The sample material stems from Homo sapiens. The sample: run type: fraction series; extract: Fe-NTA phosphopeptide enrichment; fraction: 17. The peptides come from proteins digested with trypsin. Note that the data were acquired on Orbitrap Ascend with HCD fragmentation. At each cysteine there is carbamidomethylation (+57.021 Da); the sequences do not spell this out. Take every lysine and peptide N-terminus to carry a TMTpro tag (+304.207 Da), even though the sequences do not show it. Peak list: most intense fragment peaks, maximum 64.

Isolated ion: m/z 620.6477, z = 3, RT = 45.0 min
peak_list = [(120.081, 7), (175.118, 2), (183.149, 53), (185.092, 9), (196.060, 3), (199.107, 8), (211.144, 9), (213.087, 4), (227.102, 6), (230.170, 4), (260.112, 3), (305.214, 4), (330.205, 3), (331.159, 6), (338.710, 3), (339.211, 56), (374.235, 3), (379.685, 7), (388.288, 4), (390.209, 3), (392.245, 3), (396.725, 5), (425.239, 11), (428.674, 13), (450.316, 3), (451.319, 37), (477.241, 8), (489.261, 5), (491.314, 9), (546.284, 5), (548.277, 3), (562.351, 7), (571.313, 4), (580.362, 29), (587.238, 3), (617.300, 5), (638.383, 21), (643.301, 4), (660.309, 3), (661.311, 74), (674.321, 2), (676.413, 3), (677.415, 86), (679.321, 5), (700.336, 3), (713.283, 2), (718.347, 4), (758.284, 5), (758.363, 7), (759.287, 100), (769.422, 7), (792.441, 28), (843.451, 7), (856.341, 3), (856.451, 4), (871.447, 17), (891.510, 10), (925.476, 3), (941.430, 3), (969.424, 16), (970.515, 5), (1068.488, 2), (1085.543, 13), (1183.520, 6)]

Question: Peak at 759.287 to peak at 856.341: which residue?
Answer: Peak-to-peak difference 97.054; matches proline (P), residue mass 97.053.

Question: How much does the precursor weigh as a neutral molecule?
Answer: 1858.921 Da, the result of (m/z minus 1.00728) times 3.

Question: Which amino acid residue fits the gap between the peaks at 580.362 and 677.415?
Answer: Between the peaks lies a gap of 97.053, matching proline (P), for which the residue mass is 97.053.

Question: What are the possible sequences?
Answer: S[Phospho]DGDPIVDPEK [near certain, 99%]

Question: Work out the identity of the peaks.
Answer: [(451.319, "y1"), (580.362, "y2"), (677.415, "y3"), (339.211, "y3^2+"), (792.441, "y4"), (396.725, "y4^2+"), (891.510, "y5"), (425.239, "y9^3+"), (587.238, "b2"), (759.287, "b4"), (856.341, "b5"), (969.424, "b6"), (1068.488, "b7"), (1183.520, "b8"), (562.351, "y2-18"), (330.205, "y3-18^2+"), (489.261, "b2-98"), (546.284, "b3-98"), (661.311, "b4-98"), (758.363, "b5-98"), (871.447, "b6-98"), (970.515, "b7-98"), (1085.543, "b8-98"), (941.430, "a6"), (183.149, "int. PI-28"), (185.092, "int. DP-28"), (199.107, "int. PE-28"), (211.144, "int. PI"), (213.087, "int. DP"), (227.102, "int. PE"), (305.214, "whole tag")]